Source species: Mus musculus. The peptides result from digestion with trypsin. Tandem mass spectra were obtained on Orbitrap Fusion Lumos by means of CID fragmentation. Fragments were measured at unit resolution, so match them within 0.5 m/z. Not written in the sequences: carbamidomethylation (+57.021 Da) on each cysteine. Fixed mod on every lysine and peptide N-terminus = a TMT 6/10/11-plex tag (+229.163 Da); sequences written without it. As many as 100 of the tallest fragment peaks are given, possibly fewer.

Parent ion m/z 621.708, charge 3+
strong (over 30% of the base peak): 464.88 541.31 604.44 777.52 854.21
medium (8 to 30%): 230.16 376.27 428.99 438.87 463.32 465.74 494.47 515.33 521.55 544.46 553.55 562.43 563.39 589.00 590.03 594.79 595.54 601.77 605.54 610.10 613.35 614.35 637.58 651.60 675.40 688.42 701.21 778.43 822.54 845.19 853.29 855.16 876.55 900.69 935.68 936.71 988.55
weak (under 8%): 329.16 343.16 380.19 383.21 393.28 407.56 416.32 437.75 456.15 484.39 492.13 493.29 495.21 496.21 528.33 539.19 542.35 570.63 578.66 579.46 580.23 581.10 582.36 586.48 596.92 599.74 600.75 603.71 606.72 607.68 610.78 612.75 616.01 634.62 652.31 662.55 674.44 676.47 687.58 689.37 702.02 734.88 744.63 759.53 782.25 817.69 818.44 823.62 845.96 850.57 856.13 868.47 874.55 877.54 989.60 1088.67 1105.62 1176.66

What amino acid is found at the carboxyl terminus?
Lysine, symbol K.

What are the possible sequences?
AVQREDLFIVSK
Confidence in the match: very high, 99%

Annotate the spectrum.
y1 = 376.27; y2 = 463.32; b6++ = 464.88; b7++ = 521.55; b3 = 528.33; y3-H2O = 544.46; y3 = 562.43; y3 M+1 = 563.39; b8++ = 594.79; b9++ = 651.60; y4 = 675.40; b10++ = 701.21; b11++ = 744.63; y5 = 822.54; y5 M+1 = 823.62; y6 = 935.68; y6 M+1 = 936.71

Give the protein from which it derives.
Aldose reductase-related protein 2 (Akr1b8, P45377), residues 67 to 78.

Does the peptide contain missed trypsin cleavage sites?
1; cleavage was missed after R4.